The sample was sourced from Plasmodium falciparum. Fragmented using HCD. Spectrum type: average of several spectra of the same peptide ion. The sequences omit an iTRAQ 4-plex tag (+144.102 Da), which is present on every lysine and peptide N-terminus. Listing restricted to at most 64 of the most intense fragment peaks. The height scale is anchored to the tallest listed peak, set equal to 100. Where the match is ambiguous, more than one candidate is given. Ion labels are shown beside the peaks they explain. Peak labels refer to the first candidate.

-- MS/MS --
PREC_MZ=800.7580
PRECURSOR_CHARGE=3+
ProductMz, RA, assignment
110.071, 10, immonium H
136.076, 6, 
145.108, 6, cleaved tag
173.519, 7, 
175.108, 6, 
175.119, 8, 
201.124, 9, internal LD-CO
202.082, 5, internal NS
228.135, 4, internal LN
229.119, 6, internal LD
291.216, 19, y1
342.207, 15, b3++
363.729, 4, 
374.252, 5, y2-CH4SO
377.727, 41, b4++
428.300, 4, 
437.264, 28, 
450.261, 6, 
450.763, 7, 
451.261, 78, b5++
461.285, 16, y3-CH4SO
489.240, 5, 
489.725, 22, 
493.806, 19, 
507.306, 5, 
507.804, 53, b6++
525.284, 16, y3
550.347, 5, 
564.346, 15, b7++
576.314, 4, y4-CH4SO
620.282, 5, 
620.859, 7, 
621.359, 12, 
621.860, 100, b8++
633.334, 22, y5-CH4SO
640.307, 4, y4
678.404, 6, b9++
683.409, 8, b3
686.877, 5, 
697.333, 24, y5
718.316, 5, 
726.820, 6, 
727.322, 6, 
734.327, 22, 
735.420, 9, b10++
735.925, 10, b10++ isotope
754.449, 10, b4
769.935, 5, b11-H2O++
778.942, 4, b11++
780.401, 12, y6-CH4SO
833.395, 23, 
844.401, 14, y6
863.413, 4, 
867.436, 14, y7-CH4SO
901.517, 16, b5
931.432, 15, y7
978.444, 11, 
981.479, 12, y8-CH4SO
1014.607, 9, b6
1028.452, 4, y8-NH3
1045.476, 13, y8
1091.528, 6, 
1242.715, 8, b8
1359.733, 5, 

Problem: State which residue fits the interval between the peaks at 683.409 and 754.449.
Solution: A residue mass of 71.037, that of alanine (A), matches the observed gap of 71.040.

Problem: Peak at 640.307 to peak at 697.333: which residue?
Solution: The peaks are 57.026 apart, matching glycine (G) with residue mass 57.021.

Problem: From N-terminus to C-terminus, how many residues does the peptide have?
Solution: Its length is 17 residues.

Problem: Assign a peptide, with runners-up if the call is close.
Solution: KHEAFLLDLNSFGDSM(+15.99)K
Confidence in the match: 99%

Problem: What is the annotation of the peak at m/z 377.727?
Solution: At m/z 377.727: b4++, corresponding to the first 4 residues (KHEA), charge 2+.

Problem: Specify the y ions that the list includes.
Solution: y1, y3, y4, y5, y6, y7 and y8.

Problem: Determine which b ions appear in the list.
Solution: b3, b4, b5, b6, b7, b8, b9, b10 and b11.